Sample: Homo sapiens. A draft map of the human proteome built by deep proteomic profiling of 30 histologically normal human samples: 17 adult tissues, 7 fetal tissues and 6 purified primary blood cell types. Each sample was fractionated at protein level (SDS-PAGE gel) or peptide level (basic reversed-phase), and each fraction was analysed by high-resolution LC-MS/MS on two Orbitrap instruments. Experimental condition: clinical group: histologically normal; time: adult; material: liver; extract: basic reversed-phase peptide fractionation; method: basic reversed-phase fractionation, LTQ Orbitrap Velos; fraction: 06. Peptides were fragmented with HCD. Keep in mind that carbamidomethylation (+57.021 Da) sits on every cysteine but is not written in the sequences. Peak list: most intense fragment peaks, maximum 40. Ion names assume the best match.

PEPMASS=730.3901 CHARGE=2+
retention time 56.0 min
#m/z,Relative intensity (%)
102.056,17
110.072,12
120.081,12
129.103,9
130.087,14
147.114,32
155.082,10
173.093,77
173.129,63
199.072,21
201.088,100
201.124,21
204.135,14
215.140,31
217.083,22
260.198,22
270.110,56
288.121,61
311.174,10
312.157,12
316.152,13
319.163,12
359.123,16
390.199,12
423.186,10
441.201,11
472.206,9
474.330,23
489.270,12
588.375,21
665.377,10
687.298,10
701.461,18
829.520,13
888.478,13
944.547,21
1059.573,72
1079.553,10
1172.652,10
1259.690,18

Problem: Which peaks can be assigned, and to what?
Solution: 147.114 -> y1 +K, 260.198 -> y2 +L, 474.330 -> y4 +TL, 588.375 -> y5 +N, 701.461 -> y6 +L, 829.520 -> y7 +Q, 944.547 -> y8 +D, 1059.573 -> y9 +D, 1172.652 -> y10 +I, 1259.690 -> y11 +S, 201.088 -> b2 +AE, 288.121 -> b3 +S, 129.103 -> y1-18, 130.087 -> y1-17, 270.110 -> b3-18, 173.093 -> a2, 173.129 -> int SI-28, 199.072 -> int ES-18, 201.124 -> int SI, 215.140 -> int TL, 217.083 -> int ES, 316.152 -> int SID, 359.123 -> int DDQ, 472.206 -> int IDDQ, 102.056 -> E immonium

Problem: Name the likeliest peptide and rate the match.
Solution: AESIDDQLNTLLK, 0.99

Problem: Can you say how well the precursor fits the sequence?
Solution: Calc. m/z 730.3856, error +6.2 ppm.

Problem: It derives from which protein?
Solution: Poly(A) RNA polymerase, mitochondrial (MTPAP, Q9NVV4), residues 183 to 195.

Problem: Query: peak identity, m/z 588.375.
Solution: The peak at m/z 588.375 is y5: the last 5 residues (NTLLK), charge 1+.

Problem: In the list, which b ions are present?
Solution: b2 and b3.